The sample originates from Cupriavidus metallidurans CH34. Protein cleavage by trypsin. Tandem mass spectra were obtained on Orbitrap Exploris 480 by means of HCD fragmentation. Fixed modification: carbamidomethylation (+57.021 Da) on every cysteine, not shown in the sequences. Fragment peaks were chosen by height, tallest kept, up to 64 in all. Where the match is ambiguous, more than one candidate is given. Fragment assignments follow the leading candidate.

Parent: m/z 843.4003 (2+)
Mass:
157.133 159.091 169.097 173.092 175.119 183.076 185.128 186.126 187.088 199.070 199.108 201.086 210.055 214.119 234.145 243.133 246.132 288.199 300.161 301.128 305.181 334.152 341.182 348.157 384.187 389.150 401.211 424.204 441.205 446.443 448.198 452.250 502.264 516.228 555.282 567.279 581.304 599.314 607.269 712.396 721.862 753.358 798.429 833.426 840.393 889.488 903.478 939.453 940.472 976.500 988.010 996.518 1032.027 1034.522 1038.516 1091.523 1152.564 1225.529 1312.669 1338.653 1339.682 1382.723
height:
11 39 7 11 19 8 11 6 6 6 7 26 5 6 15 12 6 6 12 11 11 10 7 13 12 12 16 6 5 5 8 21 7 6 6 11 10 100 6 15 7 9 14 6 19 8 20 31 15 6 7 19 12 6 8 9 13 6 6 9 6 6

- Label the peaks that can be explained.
  234.145 = y2 +SK, 305.181 = y3 +A, 452.250 = y4 +F, 567.279 = y5 +D, 753.358 = y6 +W, 840.393 = y7 +S, 939.453 = y8 +V, 1038.516 = y9 +V, 1152.564 = y10 +N, 1338.653 = y11 +W, 201.086 = b2 +EA, 348.157 = b3 +F, 183.076 = b2-18, 516.228 = b4-18, 173.092 = a2, 448.198 = internal-FWN, 159.091 = W immonium

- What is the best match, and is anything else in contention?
  EAFWNVVSWDFASK, probability 0.99

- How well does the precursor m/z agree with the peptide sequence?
  The calculated m/z comes out at 843.4016, for an error of -1.5 ppm.

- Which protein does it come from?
  Superoxide dismutase (sodB, Q1LR01), residues 176 to 189.

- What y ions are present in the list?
  y2, y3, y4, y5, y6, y7, y8, y9, y10 and y11.

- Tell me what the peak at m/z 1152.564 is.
  You are looking at y10 at m/z 1152.564, which corresponds to the last 10 residues (NVVSWDFASK), charge 1+.